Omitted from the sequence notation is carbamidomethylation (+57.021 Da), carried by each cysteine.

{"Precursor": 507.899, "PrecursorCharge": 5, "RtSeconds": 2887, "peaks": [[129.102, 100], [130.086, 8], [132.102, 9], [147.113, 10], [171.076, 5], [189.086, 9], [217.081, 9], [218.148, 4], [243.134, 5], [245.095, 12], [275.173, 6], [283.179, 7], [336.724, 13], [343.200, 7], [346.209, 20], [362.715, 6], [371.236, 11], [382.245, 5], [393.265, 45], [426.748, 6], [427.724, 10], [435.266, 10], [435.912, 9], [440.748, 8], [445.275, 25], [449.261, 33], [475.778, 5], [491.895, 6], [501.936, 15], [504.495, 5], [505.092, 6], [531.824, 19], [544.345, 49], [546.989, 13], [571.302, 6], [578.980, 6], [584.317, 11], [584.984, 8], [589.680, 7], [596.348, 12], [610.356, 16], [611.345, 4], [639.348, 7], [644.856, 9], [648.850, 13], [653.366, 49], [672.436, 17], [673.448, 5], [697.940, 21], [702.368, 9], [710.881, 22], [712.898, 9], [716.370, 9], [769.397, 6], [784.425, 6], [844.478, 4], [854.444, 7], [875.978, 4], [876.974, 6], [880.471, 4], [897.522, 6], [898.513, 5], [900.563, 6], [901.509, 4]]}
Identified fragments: y1 at 147.113; y2 at 218.148; y3 at 275.173; y4 at 346.209; y5 at 445.275; y6 at 544.345; y7 at 672.436; y7++ at 336.724; y8++ at 393.265; y9 at 900.563; y14++ at 697.940; y16+++ at 546.989; y18+++ at 589.680; b3 at 343.200; b9 at 897.522; b9++ at 449.261; b11++ at 571.302; b17++ at 875.978; b17+++ at 584.317; y1-H2O at 129.102; y1-NH3 at 130.086; b6-NH3 at 639.348; b9-NH3 at 880.471; b9-NH3++ at 440.748; p-NH3^5 at 504.495; internal PM[+15.9949] at 245.095; internal PGK at 283.179; internal PGKV at 382.245; internal PGKVID at 610.356
Best candidate: KDVKGQIGAPM[+15.9949]PGKVIDIKVVAGAK, very strong
Organism: Homo sapiens | Observed mass: 2534.459 Da

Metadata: Sample origin: Homo sapiens. Fragmentation technique: HCD.